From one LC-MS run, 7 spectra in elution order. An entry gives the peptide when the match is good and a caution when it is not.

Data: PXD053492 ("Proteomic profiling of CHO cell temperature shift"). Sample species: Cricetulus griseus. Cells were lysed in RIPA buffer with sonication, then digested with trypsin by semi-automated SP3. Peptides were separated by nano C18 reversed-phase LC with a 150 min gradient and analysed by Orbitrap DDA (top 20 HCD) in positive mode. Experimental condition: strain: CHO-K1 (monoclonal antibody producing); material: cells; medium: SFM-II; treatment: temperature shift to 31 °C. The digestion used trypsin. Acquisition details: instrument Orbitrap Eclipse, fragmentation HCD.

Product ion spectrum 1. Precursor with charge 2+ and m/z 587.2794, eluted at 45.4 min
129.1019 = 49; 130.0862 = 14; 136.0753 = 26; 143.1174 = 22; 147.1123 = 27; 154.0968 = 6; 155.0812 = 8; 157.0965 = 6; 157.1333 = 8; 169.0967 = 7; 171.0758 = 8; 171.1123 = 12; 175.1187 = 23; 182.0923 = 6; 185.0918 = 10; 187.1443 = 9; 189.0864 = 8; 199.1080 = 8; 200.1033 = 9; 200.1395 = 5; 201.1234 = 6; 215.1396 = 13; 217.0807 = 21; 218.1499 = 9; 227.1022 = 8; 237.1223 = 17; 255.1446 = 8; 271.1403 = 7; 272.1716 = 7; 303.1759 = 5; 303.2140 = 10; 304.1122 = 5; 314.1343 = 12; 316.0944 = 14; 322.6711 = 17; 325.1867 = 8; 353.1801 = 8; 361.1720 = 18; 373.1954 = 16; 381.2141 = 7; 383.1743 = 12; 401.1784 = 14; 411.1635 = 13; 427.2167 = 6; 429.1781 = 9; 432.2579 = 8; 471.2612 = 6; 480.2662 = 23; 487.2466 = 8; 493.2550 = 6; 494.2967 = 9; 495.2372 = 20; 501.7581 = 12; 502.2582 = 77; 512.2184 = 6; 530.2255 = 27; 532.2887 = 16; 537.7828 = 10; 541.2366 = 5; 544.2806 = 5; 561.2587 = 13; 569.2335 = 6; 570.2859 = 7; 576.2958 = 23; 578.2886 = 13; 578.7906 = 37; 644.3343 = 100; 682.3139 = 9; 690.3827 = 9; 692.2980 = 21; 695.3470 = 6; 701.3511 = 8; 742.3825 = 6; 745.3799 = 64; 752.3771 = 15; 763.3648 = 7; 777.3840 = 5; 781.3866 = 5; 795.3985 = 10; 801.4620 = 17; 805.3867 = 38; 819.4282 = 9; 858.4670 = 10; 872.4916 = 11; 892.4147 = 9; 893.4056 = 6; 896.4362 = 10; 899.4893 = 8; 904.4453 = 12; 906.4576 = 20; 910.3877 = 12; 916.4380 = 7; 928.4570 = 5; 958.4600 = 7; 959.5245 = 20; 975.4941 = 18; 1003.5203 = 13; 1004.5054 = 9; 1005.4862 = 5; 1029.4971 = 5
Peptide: C[+39.9949]ATITPDEKR
Estimated confidence: moderate, 75%
Fragment annotation: 175.1187 -> y1; 303.2140 -> y2; 432.2579 -> y3; 644.3343 -> y5; 322.6711 -> y5^2; 745.3799 -> y6; 373.1954 -> y6^2; 858.4670 -> y7; 959.5245 -> y8; 480.2662 -> y8^2; 316.0944 -> b3; 429.1781 -> b4; 530.2255 -> b5; 471.2612 -> y8-H2O^2; 411.1635 -> b4-H2O; 512.2184 -> b5-H2O; 314.1343 -> int. TPD; 427.2167 -> int. ITPD

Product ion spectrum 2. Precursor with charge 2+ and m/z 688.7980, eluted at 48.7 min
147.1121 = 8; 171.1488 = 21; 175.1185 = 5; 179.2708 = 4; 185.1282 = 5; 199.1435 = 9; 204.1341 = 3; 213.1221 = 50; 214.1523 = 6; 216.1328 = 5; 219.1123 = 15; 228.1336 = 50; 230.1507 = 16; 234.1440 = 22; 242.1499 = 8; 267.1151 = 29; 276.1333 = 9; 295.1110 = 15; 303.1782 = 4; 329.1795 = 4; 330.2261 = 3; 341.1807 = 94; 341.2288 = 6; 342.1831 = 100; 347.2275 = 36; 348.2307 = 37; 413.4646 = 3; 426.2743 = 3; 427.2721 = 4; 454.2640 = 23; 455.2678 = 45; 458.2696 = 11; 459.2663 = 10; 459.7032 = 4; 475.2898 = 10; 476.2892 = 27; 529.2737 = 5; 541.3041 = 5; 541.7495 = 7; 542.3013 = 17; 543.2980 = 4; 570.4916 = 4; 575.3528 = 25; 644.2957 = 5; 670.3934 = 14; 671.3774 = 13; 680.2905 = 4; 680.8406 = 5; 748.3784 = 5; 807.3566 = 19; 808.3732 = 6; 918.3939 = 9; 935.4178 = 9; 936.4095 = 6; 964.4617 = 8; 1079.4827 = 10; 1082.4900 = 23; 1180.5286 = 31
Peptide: YMFQYDSTHGK
Estimated confidence: high, 90%
Fragment annotation: 147.1121 -> y1; 204.1341 -> y2; 529.2737 -> y5; 644.2957 -> y6; 807.3566 -> y7; 935.4178 -> y8; 1082.4900 -> y9; 541.7495 -> y9^2; 295.1110 -> b2; 918.3939 -> y8-NH3; 459.7032 -> y8-NH3^2; 267.1151 -> a2; 680.2905 -> p-NH3^2

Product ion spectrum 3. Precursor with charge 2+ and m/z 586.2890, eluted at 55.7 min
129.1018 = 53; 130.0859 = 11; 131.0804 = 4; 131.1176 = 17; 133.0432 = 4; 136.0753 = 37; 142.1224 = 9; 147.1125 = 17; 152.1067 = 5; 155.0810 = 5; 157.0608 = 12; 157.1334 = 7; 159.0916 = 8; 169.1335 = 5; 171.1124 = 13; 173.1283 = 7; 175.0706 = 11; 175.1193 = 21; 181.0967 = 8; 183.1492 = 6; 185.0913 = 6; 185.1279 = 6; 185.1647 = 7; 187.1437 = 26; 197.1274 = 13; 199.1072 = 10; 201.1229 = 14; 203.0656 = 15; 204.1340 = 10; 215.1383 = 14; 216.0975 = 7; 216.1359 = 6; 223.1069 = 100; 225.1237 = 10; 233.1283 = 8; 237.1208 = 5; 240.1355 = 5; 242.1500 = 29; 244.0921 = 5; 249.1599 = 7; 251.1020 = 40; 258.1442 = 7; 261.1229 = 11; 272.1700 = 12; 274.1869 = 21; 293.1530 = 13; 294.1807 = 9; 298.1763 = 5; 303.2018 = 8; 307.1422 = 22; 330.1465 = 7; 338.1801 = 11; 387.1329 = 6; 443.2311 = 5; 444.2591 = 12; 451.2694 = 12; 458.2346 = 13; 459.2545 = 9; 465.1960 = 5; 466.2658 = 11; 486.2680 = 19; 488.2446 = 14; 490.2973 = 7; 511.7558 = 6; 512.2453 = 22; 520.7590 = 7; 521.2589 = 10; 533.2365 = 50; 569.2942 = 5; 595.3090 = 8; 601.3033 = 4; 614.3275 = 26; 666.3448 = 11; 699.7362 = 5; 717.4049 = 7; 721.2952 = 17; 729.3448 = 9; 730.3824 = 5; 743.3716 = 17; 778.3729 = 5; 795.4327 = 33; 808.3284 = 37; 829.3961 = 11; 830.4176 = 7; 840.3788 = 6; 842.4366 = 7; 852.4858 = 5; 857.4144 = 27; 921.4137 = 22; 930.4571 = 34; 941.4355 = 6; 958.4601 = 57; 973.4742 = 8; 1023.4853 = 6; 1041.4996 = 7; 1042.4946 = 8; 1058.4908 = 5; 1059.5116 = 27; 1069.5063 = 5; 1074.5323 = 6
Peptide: PTMLQDPDVR
Estimated confidence: high, 90%
Fragment annotation: 175.1193 -> y1; 274.1869 -> y2; 486.2680 -> y4; 601.3033 -> y5; 729.3448 -> y6; 842.4366 -> y7; 973.4742 -> y8; 1074.5323 -> y9; 199.1072 -> b2; 330.1465 -> b3; 443.2311 -> b4; 181.0967 -> b2-H2O; 171.1124 -> a2

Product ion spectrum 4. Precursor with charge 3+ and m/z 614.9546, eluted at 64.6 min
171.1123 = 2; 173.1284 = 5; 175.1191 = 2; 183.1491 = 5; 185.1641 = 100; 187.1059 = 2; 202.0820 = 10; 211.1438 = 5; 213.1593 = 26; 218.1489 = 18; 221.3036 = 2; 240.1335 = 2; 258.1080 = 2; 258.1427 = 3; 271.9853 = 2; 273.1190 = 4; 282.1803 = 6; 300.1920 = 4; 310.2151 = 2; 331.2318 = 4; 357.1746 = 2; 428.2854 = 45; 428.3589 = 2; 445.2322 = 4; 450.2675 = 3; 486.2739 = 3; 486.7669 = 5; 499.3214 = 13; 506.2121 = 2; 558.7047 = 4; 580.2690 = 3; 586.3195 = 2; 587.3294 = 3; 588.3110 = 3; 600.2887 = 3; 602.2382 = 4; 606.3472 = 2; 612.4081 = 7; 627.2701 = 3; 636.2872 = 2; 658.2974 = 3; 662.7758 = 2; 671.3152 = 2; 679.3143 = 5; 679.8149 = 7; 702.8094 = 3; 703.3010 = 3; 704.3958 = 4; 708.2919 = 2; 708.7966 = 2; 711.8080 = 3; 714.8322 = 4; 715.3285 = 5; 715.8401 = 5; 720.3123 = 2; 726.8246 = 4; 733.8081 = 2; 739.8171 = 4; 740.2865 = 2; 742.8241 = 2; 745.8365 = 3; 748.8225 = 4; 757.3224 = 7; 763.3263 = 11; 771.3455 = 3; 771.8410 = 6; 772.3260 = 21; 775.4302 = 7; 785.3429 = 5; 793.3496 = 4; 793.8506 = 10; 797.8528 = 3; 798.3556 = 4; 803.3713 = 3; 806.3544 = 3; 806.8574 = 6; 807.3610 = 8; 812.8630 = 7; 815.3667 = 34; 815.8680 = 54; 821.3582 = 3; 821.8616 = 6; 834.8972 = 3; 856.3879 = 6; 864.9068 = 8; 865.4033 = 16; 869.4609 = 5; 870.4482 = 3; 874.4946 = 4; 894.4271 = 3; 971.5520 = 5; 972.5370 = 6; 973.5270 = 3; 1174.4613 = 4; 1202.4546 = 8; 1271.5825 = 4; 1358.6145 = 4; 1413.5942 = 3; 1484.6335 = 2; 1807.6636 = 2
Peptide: IVSNASC[+57.0215]TTDC[+57.0215]LAPLAK and a sodium ion in place of a proton (+21.982 Da), position not fixed by the fragments
Estimated confidence: high, 90%
Fragment annotation: 218.1489 -> y2; 331.2318 -> y3; 428.2854 -> y4; 499.3214 -> y5; 612.4081 -> y6; 1271.5825 -> y11; 636.2872 -> y11^2; 1358.6145 -> y12; 679.8149 -> y12^2; 715.3285 -> y13^2; 815.8680 -> y15^2; 865.4033 -> y16^2; 213.1593 -> b2; 300.1920 -> b3; 763.3263 -> y14-H2O^2; 806.8574 -> y15-H2O^2; 807.3610 -> y15-NH3^2; 856.3879 -> y16-H2O^2; 282.1803 -> b3-H2O; 815.3667 -> b8-H2O; 185.1641 -> a2; 183.1491 -> int. PL-CO; 187.1059 -> int. VS; 202.0820 -> int. SN; 211.1438 -> int. PL; 273.1190 -> int. SNA

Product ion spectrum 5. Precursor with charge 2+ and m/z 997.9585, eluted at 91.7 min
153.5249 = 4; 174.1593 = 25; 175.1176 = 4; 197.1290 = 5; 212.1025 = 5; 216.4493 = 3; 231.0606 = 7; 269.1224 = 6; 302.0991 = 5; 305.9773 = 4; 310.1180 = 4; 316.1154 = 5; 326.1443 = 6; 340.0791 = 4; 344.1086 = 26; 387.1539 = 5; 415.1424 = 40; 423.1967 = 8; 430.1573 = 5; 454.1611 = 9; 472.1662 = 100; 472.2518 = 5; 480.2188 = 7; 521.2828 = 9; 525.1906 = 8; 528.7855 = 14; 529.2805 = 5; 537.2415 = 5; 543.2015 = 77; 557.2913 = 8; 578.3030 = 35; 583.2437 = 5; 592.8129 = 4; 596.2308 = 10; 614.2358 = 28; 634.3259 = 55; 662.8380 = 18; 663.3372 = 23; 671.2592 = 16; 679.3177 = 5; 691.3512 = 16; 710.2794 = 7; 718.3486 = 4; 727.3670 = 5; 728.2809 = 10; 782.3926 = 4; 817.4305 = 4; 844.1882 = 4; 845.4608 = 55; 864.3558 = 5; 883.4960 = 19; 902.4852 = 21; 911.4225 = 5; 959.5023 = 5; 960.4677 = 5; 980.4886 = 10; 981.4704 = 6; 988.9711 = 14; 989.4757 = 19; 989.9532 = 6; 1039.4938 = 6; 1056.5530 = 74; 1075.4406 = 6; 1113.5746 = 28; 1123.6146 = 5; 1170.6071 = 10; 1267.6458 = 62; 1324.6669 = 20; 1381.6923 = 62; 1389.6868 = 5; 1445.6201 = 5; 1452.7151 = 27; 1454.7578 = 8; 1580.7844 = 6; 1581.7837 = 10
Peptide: GGPGGPGGPGGPMGRMGGRGGDR picked at isotope +1
Estimated confidence: moderate, 70%
Fragment annotation: 175.1176 -> y1; 212.1025 -> b3; 269.1224 -> b4; 326.1443 -> b5; 423.1967 -> b6; 480.2188 -> b7; 537.2415 -> b8

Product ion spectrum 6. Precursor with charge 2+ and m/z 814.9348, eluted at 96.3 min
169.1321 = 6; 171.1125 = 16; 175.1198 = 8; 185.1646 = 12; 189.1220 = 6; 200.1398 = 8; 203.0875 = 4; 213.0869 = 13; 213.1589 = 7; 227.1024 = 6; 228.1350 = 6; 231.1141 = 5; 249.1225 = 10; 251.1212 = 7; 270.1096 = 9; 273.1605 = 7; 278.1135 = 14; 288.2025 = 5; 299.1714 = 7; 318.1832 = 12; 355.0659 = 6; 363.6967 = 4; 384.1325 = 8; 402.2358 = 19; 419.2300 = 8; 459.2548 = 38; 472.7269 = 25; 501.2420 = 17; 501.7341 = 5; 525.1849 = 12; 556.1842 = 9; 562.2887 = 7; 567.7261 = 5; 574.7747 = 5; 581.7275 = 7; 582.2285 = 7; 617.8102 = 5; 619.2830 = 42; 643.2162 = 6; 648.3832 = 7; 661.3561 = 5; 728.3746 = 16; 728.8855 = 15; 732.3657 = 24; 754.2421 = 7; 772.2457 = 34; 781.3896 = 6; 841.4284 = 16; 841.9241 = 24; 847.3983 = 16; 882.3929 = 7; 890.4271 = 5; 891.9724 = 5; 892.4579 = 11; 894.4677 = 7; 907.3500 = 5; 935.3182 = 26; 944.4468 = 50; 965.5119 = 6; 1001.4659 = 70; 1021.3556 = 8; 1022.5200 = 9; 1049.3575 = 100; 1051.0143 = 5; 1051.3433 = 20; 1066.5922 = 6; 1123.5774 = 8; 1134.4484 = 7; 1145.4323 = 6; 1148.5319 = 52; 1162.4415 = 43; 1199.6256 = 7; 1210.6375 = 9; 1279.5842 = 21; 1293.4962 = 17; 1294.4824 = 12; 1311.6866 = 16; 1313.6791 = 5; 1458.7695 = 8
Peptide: VAFTGSTEVGHLIQVA
Estimated confidence: moderate, 75%
Fragment annotation: 189.1220 -> y2; 1066.5922 -> y10; 1210.6375 -> y12; 1311.6866 -> y13; 1458.7695 -> y14; 171.1125 -> b2; 318.1832 -> b3; 419.2300 -> b4; 892.4579 -> b9; 1199.6256 -> b12; 299.1714 -> y3-H2O

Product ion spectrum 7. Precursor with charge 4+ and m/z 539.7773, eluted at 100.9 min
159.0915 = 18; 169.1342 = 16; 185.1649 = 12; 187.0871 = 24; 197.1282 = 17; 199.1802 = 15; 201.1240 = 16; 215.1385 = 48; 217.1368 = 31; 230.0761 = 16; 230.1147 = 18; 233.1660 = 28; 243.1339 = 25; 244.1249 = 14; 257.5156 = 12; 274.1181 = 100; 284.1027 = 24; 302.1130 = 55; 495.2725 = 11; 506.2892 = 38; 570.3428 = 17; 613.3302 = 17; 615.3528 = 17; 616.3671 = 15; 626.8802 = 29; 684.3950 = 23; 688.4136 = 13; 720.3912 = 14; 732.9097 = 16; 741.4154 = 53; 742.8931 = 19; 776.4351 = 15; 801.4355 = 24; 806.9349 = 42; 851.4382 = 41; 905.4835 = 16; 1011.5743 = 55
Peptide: DWELMNDIKPIWQRPSK
Estimated confidence: very high, 99%
Fragment annotation: 615.3528 -> y5; 801.4355 -> y6; 1011.5743 -> y8; 506.2892 -> y8^2; 570.3428 -> y9^2; 626.8802 -> y10^2; 684.3950 -> y11^2; 741.4154 -> y12^2; 806.9349 -> y13^2; 302.1130 -> b2; 732.9097 -> y12-NH3^2; 284.1027 -> b2-H2O; 274.1181 -> a2; 215.1385 -> int. EL-CO; 230.0761 -> int. ND; 243.1339 -> int. EL; 159.0915 -> imm W